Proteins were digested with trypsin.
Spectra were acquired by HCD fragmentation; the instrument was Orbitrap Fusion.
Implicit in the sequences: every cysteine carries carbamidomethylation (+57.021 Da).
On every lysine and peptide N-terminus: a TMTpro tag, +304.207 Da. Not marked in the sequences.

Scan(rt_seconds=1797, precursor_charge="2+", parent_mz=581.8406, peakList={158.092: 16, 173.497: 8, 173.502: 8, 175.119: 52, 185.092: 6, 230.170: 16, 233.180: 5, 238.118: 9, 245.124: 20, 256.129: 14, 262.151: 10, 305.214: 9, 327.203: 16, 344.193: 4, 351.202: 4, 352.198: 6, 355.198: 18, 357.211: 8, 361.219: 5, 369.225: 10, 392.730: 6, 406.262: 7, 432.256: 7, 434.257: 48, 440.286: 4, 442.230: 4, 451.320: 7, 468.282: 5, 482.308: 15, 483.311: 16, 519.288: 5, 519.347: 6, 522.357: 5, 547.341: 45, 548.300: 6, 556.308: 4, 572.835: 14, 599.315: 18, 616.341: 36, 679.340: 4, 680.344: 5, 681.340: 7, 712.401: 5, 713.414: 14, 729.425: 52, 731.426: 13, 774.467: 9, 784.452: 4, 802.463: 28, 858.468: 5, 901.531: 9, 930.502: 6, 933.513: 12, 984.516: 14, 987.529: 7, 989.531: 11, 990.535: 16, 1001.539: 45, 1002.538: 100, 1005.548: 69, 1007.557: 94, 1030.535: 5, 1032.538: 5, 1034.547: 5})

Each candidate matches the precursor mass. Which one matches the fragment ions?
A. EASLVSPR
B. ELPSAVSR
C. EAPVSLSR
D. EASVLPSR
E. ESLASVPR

(B)
Matched b and y fragment ions: 3 for A, 12 for B, 5 for C, 5 for D and 3 for E.

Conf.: 99%
Fragment matches: 175.119 -> y1, 262.151 -> y2, 361.219 -> y3, 432.256 -> y4, 519.288 -> y5, 616.341 -> y6, 729.425 -> y7, 434.257 -> b1, 547.341 -> b2, 731.426 -> b4, 802.463 -> b5, 901.531 -> b6, 158.092 -> y1-17, 245.124 -> y2-17, 344.193 -> y3-17, 599.315 -> y6-17, 712.401 -> y7-17, 713.414 -> b4-18, 784.452 -> b5-18, 406.262 -> a1, 519.347 -> a2, 774.467 -> a5, 572.835 -> prec-18(2+), 238.118 -> internal PSA-18, 256.129 -> internal PSA, 355.198 -> internal PSAV, 442.230 -> internal PSAVS, 305.214 -> cleaved tag